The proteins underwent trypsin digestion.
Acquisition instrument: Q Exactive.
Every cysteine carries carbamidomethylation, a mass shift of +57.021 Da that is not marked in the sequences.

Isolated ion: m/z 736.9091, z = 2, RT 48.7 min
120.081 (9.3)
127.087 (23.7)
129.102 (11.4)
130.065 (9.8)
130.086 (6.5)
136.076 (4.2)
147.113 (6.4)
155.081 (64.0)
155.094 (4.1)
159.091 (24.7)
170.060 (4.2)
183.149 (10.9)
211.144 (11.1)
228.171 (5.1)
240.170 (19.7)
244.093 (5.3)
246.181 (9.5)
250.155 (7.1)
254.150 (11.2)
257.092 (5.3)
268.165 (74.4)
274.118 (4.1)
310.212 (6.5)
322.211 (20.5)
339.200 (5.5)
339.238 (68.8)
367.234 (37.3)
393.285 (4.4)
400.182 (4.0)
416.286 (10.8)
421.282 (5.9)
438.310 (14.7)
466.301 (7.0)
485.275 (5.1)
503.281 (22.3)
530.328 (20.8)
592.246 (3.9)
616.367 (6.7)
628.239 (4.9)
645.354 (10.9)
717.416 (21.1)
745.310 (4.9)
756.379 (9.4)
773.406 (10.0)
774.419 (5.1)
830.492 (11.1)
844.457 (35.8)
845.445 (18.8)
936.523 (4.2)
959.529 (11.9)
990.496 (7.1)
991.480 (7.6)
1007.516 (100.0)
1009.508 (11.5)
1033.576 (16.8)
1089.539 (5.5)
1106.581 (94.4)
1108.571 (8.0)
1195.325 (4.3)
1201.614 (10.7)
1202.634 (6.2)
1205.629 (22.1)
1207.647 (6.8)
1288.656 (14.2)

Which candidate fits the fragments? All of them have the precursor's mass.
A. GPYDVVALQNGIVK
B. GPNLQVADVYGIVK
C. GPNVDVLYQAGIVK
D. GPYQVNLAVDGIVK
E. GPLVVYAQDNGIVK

The answer is GPLVVYAQDNGIVK, option E.

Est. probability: 99%
Labelled peaks:
1007.516 y9
1106.581 y10
268.165 b3
339.238 a4
155.081 b2
367.234 b4
844.457 y8
127.087 a2
530.328 y5
240.170 a3
438.310 a5
129.102 y1-H2O
211.144 internal-PL
645.354 y6
183.149 internal-PL-CO
416.286 y4
246.181 y2
250.155 b3-H2O
990.496 y9-NH3
466.301 b5
310.212 internal-PLV
130.086 y1-NH3
147.113 y1
244.093 internal-QD
228.171 y2-H2O
136.076 imm Y
400.182 internal-DNGI
Likely also present: WSGGQEITIGGEIK, charge 2, m/z 737.88; its peaks: b2 274.118, y5 503.281, y6 616.367, y7 717.416, y8 830.492